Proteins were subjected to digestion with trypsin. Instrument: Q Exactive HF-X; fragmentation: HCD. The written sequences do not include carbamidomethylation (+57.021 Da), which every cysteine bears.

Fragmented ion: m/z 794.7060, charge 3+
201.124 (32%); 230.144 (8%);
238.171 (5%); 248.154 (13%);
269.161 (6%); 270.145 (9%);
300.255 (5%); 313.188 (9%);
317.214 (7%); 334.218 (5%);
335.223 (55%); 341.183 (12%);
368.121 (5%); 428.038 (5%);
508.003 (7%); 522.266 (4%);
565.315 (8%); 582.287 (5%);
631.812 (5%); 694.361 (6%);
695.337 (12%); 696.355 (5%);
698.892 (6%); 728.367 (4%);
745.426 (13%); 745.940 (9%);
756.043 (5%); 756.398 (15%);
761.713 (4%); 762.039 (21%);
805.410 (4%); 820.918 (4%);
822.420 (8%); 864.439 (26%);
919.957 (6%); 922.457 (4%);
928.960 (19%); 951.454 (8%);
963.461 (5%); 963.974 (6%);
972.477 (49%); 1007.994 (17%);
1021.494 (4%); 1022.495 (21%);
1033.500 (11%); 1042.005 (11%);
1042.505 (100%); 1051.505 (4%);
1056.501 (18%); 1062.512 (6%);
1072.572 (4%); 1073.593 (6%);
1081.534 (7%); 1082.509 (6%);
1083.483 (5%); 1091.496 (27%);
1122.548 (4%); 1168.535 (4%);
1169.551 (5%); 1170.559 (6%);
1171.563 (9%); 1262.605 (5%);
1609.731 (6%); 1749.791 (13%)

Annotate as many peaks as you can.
{"238.171": "y2 +SK[Label:2H(4)]", "335.223": "y3 +P", "565.315": "y5 +TE", "694.361": "y6 +E", "822.420": "y7 +Q", "951.454": "y8 +E", "1022.495": "y9 +A", "698.892": "y12²⁺ +R[Label:13C(6)]LV", "756.398": "y13²⁺ +D", "820.918": "y14²⁺ +E", "864.439": "y15²⁺ +S", "928.960": "y16²⁺ +E", "972.477": "y17²⁺ +S", "1007.994": "y18²⁺ +A", "1091.496": "y19²⁺ +S[Phospho]", "201.124": "b2 +TV", "368.121": "b3 +S[Phospho]", "317.214": "y3-H2O", "919.957": "y16-H2O²⁺", "963.461": "y17-H2O²⁺", "963.974": "y17-NH3²⁺", "1042.505": "y19-H3PO4²⁺", "270.145": "b3-H3PO4", "341.183": "b4-H3PO4", "582.287": "b11-H3PO4²⁺", "762.039": "parent-H3PO4³⁺"}

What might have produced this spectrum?
TVS[Phospho]ASESEDR[Label:13C(6)]LVAEQETEPSK[Label:2H(4)] [0.99]

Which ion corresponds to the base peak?
m/z 1042.505 is y19-H3PO4²⁺: the last 19 residues (SASESEDRLVAEQETEPSK), charge 2+ after loss of phosphoric acid.

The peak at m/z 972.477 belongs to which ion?
The signal at m/z 972.477 is annotated y17²⁺: the last 17 residues (SESEDRLVAEQETEPSK), charge 2+.

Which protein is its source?
Cell cycle progression protein 1 (CCPG1, Q9ULG6), residues 184 to 204.